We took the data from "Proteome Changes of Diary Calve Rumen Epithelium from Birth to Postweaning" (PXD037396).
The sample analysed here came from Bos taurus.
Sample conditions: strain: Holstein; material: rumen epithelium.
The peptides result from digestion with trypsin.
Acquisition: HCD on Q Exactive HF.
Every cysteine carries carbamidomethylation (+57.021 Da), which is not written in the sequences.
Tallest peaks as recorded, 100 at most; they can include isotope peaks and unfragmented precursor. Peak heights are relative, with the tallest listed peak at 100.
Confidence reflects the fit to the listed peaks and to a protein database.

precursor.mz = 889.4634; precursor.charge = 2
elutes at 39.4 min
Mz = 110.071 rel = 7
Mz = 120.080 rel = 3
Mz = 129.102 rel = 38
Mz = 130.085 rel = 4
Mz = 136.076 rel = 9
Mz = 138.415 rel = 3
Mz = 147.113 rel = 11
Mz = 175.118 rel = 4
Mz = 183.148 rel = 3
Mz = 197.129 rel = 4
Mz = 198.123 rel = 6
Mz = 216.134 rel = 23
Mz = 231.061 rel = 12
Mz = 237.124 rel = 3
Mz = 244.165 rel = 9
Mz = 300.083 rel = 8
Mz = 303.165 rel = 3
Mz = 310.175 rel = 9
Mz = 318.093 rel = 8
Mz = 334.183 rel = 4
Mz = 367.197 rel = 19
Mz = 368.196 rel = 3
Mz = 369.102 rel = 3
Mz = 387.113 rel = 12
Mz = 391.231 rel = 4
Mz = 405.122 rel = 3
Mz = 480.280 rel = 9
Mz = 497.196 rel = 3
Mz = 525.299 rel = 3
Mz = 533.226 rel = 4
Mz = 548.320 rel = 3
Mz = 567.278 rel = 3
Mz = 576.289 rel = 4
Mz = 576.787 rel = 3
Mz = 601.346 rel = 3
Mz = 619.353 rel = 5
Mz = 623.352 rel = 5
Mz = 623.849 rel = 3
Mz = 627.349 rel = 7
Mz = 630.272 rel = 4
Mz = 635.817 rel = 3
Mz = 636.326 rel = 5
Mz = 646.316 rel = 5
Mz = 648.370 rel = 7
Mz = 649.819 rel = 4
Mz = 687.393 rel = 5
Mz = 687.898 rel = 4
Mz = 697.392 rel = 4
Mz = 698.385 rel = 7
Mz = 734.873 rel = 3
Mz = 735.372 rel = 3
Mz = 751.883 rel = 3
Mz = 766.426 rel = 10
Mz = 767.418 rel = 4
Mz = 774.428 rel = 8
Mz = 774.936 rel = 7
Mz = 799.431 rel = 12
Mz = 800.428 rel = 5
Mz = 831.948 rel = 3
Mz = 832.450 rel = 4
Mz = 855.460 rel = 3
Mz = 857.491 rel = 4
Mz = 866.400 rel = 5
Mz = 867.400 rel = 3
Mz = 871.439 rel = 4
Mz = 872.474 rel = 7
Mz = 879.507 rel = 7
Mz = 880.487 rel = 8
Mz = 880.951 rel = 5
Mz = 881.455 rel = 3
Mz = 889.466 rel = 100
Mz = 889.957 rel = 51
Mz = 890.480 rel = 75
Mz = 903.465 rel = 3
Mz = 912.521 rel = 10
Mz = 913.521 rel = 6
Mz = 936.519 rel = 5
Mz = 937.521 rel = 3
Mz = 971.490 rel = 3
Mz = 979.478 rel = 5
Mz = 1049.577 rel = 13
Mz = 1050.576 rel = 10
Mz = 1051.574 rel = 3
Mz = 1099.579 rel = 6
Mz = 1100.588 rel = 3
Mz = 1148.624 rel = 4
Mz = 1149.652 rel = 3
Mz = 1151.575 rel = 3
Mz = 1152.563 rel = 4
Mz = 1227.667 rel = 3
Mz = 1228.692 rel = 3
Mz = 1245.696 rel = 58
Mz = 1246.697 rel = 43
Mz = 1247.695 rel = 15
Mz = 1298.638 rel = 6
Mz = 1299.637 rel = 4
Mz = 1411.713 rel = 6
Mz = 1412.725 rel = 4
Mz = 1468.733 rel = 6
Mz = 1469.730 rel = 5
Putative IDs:
#1 DDSSKPVHLTAFLGYK [99%]
PTMs: none
Calculated mass: 1776.9046 Da
Error: +4.3 ppm
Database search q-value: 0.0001
Protein: Large ribosomal subunit protein uL3 (RPL3, P39872)
Position in protein: 35-50
Stretches of unproven order: none
Identified fragments: 110.071: immonium H, 120.080: immonium F, 129.102: y1-H2O, 130.085: y1-NH3, 136.076: immonium Y, 147.113: y1, 197.129: PV internal, 198.123: SK-H2O internal, 216.134: SK internal, 231.061: b2, 300.083: b3-H2O, 303.165: SSK internal, 310.175: y2, 318.093: b3, 367.197: y3, 387.113: b4-H2O, 405.122: b4, 480.280: y4, 525.299: y9++, 533.226: b5, 548.320: PVHLT internal, 567.278: b11-H2O++, 576.289: b11++, 576.787: b11++ isotope, 619.353: PVHLTA internal, 623.352: y11++, 623.849: y11++ isotope, 627.349: y5, 630.272: b6, 649.819: b12++, 687.393: y12++, 687.898: y12++ isotope, 698.385: y6, 734.873: b14++, 735.372: b14++ isotope, 774.428: y14++, 774.936: y14++ isotope, 799.431: y7, 800.428: y7 isotope, 831.948: y15++, 832.450: y15++ isotope, 866.400: b8, 867.400: b8 isotope, 880.951: prec-NH3++, 881.455: prec-NH3++ isotope, 912.521: y8, 913.521: y8 isotope, 979.478: b9, 1049.577: y9, 1050.576: y9 isotope, 1051.574: y9 2nd isotope, 1151.575: b11, 1227.667: y11-H2O, 1245.696: y11, 1246.697: y11 isotope, 1247.695: y11 2nd isotope, 1298.638: b12, 1299.637: b12 isotope, 1411.713: b13, 1412.725: b13 isotope, 1468.733: b14, 1469.730: b14 isotope